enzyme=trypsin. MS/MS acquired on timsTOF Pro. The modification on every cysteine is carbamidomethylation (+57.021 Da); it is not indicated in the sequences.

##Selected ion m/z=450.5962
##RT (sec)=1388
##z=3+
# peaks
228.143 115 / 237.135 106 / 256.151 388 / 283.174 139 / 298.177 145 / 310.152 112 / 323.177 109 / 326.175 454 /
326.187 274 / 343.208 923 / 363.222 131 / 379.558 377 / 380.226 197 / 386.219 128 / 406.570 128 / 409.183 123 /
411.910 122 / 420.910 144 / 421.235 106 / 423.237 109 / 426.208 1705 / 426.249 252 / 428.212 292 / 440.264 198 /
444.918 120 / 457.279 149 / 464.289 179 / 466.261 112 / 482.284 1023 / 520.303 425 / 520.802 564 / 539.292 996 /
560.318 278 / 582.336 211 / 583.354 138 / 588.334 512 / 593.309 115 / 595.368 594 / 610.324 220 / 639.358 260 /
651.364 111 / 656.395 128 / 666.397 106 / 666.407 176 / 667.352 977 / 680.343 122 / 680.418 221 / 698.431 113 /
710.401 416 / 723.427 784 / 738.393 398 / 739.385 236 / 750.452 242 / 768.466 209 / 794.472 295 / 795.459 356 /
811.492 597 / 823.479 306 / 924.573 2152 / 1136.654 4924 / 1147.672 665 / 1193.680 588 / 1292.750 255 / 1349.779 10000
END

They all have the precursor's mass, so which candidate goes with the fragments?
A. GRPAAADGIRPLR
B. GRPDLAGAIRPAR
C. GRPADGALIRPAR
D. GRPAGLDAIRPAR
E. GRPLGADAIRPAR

B, that is, GRPDLAGAIRPAR.

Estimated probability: 0.99
Peak assignments: 343.208 -> y3, 811.492 -> y8, 924.573 -> y9, 520.303 -> y10++, 1136.654 -> y11, 379.558 -> y11+++, 1292.750 -> y12, 426.208 -> b4, 539.292 -> b5, 610.324 -> b6, 667.352 -> b7, 738.393 -> b8, 588.334 -> b12++, 228.143 -> y2-H2O, 326.187 -> y3-NH3, 482.284 -> y4-NH3, 595.368 -> y5-NH3, 666.407 -> y6-NH3, 723.427 -> y7-NH3, 560.318 -> y11-NH3++, 409.183 -> b4-NH3, 593.309 -> b6-NH3, 582.336 -> a6, 639.358 -> a7, 444.918 -> precursor-NH3+++, 1349.779 -> precursor